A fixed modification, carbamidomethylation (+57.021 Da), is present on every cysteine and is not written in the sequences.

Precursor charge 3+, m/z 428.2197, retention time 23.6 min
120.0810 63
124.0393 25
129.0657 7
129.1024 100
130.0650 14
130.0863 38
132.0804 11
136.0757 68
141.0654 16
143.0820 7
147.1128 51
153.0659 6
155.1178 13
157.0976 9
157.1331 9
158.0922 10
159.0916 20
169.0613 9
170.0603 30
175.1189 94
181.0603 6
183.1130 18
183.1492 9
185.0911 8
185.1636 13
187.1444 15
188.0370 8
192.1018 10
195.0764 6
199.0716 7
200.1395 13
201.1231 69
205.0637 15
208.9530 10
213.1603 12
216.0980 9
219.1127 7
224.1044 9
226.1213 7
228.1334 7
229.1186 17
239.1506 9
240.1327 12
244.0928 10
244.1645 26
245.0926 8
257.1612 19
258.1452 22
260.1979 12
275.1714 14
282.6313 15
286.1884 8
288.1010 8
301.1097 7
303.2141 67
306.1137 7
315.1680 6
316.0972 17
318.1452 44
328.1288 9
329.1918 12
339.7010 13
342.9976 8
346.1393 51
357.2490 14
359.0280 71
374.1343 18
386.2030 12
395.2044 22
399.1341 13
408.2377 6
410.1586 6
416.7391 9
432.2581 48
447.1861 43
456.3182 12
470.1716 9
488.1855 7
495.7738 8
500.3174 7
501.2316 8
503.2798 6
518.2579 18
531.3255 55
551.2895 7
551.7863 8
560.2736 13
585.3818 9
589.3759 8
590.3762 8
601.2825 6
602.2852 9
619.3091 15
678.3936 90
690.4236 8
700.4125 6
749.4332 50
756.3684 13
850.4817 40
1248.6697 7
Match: VEGM(+15.99)TAFVEKR
Conf.: 99%
Modifications: oxidation on M4; Formula: C55H91N15O18S; Theoretical neutral mass: 1281.6387 Da; Bonds covered: 8 of 10; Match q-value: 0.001; Order not shown by the fragments: V1-E2, G3-M4
Interpreted peaks:
* 175.1189 = y1 +R
* 303.2141 = y2 +K
* 432.2581 = y3 +E
* 531.3255 = y4 +V
* 678.3936 = y5 +F
* 339.7010 = y5^2+
* 749.4332 = y6 +A
* 850.4817 = y7 +T
* 229.1186 = b2 +VE
* 158.0922 = y1-17
* 286.1884 = y2-17
* 257.1612 = y4-18^2+
* 416.7391 = y7-18^2+
* 201.1231 = a2
* 258.1452 = a3
* 288.1010 = internal GM(+15.99)T-18
* 306.1137 = internal GM(+15.99)T
* 120.0810 = imm F

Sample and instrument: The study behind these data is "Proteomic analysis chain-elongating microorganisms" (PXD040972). Sample details: organism: Clostridium kluyveri-dominated enrichment culture; material: cell pellet; medium: mineral medium. Enzymatic digestion was performed using trypsin. Instrument = Q Exactive; fragmentation = HCD.